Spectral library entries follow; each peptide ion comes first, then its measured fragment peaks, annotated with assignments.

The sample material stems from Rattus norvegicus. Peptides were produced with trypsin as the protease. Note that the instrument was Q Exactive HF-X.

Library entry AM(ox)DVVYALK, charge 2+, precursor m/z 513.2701
<peaks>
m/z 201.120, Int. 63
m/z 202.050, Int. 547
m/z 205.100, Int. 93
m/z 207.110, Int. 71
m/z 215.100, Int. 310
m/z 218.150, Int. 151
m/z 219.080, Int. 406 [b2]
m/z 233.170, Int. 56
m/z 235.110, Int. 220 [internal YA]
m/z 235.140, Int. 76
m/z 237.090, Int. 77
m/z 242.190, Int. 84
m/z 260.200, Int. 495 [y2]
m/z 263.070, Int. 225 [internal M(ox)D]
m/z 263.140, Int. 263 [internal VY]
m/z 264.140, Int. 47
m/z 270.110, Int. 306 [b3-64]
m/z 270.140, Int. 70
m/z 282.100, Int. 56
m/z 292.130, Int. 47
m/z 298.140, Int. 79
m/z 314.170, Int. 547 [internal DVV]
m/z 316.100, Int. 66 [b3-18]
m/z 324.150, Int. 58
m/z 330.140, Int. 75
m/z 330.180, Int. 56
m/z 331.230, Int. 607 [y3]
m/z 332.240, Int. 85
m/z 334.110, Int. 491 [b3]
m/z 334.180, Int. 364
m/z 340.190, Int. 59
m/z 341.180, Int. 99
m/z 348.150, Int. 48
m/z 348.190, Int. 83 [internal YAL]
m/z 350.130, Int. 51
m/z 362.140, Int. 145 [internal M(ox)DV]
m/z 362.210, Int. 92 [internal VVY]
m/z 369.180, Int. 85 [b4-64]
m/z 385.210, Int. 74
m/z 405.180, Int. 131 [a4]
m/z 418.270, Int. 111
m/z 433.180, Int. 68 [b4]
m/z 433.250, Int. 96
m/z 445.750, Int. 274 [y8-64^2]
m/z 449.200, Int. 135
m/z 461.230, Int. 62
m/z 468.250, Int. 88
m/z 469.240, Int. 77 [y8-17^2]
m/z 477.230, Int. 318
m/z 477.750, Int. 56 [y8^2]
m/z 481.270, Int. 281 [prec-64^2]
m/z 482.280, Int. 103
m/z 494.300, Int. 859 [y4]
m/z 520.280, Int. 110
m/z 548.270, Int. 385
m/z 593.360, Int. 689 [y5]
m/z 622.360, Int. 153
m/z 631.310, Int. 165 [b6-64]
m/z 674.350, Int. 47
m/z 692.430, Int. 259 [y6]
m/z 702.340, Int. 207
m/z 807.460, Int. 1000 [y7]
m/z 817.440, Int. 87
m/z 890.500, Int. 73 [y8-64]
</peaks>
Confidence: secure, 99%